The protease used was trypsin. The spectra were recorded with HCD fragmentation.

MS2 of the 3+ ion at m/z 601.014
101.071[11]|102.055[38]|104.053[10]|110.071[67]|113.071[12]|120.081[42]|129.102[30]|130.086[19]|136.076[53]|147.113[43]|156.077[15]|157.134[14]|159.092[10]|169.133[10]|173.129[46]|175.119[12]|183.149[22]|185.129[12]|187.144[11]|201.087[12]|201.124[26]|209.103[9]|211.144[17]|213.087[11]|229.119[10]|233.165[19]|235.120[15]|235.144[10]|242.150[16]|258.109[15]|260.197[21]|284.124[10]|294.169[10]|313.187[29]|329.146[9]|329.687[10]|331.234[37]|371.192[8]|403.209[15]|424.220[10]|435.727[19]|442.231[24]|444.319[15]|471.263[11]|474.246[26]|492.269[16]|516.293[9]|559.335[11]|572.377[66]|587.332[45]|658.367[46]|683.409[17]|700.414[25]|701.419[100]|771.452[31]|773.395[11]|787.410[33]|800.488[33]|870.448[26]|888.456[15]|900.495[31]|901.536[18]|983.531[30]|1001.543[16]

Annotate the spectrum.
y7 (701.419) | immonium H (110.071) | y6 (572.377) | internal-TV-CO (173.129) | b6 (587.332) | y1 (147.113) | immonium E (102.055) | y3 (331.234) | y8 (800.488) | b9 (900.495) | b8 (771.452) | b10-H2O (983.531) | y1-H2O (129.102) | internal-GAIA (313.187) | internal-TV (201.124) | internal-PPHAA (474.246) | b7 (700.414) | a2 (183.149) | y2 (260.197) | y1-NH3 (130.086) | y9 (901.536) | b2 (211.144) | y7-H2O (683.409) | b10-H2O++ (492.269) | internal-GAI (242.150) | b10 (1001.543) | internal-PH (235.120) | y4 (444.319) | internal-EGA (258.109) | internal-PPHA (403.209) | internal-AL-CO (157.134) | internal-AL (185.129) | internal-AE (201.087) | a6 (559.335) | b6++ (294.169) | internal-VE (229.119) | b5 (516.293) | internal-HA (209.103) | internal-EGAI (371.192)

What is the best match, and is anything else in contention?
1. IPPHAALAETVEGAIAIK (99%)

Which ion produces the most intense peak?
The peak at m/z 701.419 belongs to y7, i.e. the last 7 residues (EGAIAIK), charge 1+.

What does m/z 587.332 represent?
At m/z 587.332 the ion is b6, which denotes the first 6 residues (IPPHAA), charge 1+.